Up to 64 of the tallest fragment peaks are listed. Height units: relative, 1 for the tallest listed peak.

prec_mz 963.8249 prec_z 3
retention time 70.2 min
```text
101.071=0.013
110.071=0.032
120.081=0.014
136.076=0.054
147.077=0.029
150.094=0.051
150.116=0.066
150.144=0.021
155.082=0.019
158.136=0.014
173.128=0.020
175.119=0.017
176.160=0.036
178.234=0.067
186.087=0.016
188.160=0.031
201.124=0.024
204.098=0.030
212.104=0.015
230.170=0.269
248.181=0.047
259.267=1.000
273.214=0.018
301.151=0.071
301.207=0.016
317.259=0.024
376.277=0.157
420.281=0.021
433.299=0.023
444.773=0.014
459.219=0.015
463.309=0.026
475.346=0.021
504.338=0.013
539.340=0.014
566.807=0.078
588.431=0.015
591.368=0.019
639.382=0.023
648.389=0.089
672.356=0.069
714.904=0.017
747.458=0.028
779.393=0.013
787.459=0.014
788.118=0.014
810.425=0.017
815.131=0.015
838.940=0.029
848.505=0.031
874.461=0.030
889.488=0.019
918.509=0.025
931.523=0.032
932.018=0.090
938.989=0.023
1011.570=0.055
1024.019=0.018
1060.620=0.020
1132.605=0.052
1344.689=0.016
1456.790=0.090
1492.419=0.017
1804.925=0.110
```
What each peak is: 147.077 is y1 +Q; 204.098 is y2 +G; 301.151 is y3 +P; 444.773 is b3^2+ +(tmt)-WK(tmt)D; 1132.605 is b5 +ED; 566.807 is b5^2+; 672.356 is b7^2+ +PN; 1456.790 is b8 +I; 810.425 is b9^2+ +Y; 838.940 is b10^2+ +G; 874.461 is b11^2+ +A; 1804.925 is b12 +G; 186.087 is y2-H2O; 101.071 is imm. Q; 136.076 is imm. Y; 230.170 is whole tag
Matches:
#1 (tmt)-WK(tmt)DEDPNIYGAGAVNAENSVPGQ - 0.90
PTMs: a TMT 6/10/11-plex tag on the N-terminus and a TMT 6/10/11-plex tag on K2; Calculated mass: 2888.4346 Da; Precursor error: +6.3 ppm; Explained intensity: 29%; Species: Bacillus subtilis; Observed mass: 2888.453 Da

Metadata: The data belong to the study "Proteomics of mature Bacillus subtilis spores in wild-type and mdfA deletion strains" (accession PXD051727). The sample was prepared from Bacillus subtilis PY79. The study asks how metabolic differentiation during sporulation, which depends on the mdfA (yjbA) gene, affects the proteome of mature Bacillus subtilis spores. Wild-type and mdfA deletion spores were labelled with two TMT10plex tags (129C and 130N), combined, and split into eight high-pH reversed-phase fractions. Sample conditions: strain: PY79; material: mature spores; extract: high pH reversed-phase peptide fraction; fraction: 3. Proteins were proteolysed with trypsin. Mass spectrometer: Orbitrap Fusion.